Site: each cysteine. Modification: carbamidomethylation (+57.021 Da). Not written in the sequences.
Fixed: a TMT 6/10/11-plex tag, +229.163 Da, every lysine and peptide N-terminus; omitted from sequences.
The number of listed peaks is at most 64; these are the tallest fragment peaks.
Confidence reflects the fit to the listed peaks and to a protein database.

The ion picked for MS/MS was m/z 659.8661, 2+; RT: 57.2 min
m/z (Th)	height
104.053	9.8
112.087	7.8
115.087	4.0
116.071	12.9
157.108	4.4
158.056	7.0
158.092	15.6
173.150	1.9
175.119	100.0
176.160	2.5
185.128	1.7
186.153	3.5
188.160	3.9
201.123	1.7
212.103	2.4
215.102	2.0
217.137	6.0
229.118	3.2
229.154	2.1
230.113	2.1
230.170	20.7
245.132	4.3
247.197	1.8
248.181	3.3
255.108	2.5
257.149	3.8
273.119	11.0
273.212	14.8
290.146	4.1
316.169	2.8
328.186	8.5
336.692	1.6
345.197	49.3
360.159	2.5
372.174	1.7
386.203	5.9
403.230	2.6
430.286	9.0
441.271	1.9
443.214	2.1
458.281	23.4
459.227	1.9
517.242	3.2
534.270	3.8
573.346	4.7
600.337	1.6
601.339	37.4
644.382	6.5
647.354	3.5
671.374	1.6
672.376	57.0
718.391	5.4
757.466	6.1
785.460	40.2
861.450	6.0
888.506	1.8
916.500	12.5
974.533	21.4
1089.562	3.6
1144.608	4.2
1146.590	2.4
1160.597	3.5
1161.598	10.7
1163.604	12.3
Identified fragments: y1+ = 175.119 | y2+ = 290.146 | y3+ = 403.230 | y4+ = 534.270 | y5+ = 647.354 | y6+ = 718.391 | y7+ = 861.450 | y8+ = 974.533 | b1+ = 345.197 | b2+ = 458.281 | b3+ = 601.339 | b4+ = 672.376 | b5+ = 785.460 | b6+ = 916.500 | b8+ = 1144.608 | y1-H2O+ = 157.108 | y1-NH3+ = 158.092 | y2-NH3+ = 273.119 | y3-NH3+ = 386.203 | y4-NH3+ = 517.242 | a2+ = 430.286 | a3+ = 573.346 | a4+ = 644.382 | a5+ = 757.466 | a6+ = 888.506 | internal AL = 185.128 | internal LD-CO = 201.123 | internal E[Methyl]A = 215.102 | internal LM-CO = 217.137 | internal LD = 229.118 | internal LE[Methyl]-CO = 229.154 | internal LM = 245.132 | internal LE[Methyl] = 257.149 | internal ALM = 316.169 | internal LE[Methyl]A = 328.186 | internal MLD = 360.159 | internal LE[Methyl]AL = 441.271 | internal E[Methyl]ALM = 459.227 | imm. M = 104.053 | imm. R-NH3 = 112.087 | cleaved tag = 230.170
ID: DLE[Methyl]ALMLDR
Estimated confidence: 90%
Modifications: methylation on E3
Monoisotopic mass: 1317.7165 Da
Precursor error: +0.8 ppm
Share of listed intensity explained: 83%
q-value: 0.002
Source protein: Phosphoglucomutase-1 (Pgm1, Q9D0F9)
Protein positions: 444-452
Taxon: Mus musculus
Precursor neutral mass: 1317.718 Da
Order not fixed by the main ion series: none

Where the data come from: The biological material was derived from Mus musculus. Sample details: strain: C57BL/6 background; material: tibialis anterior muscle; health: mixed: healthy and Duchenne muscular dystrophy models; time: 16 weeks of age; multiplexed genotypes: wild type, mdx, mdx52 (3 mice each); fraction: IEF fraction 22. Proteins were cut into peptides with trypsin. The fragmentation method was HCD, and the measurements were made on Q Exactive.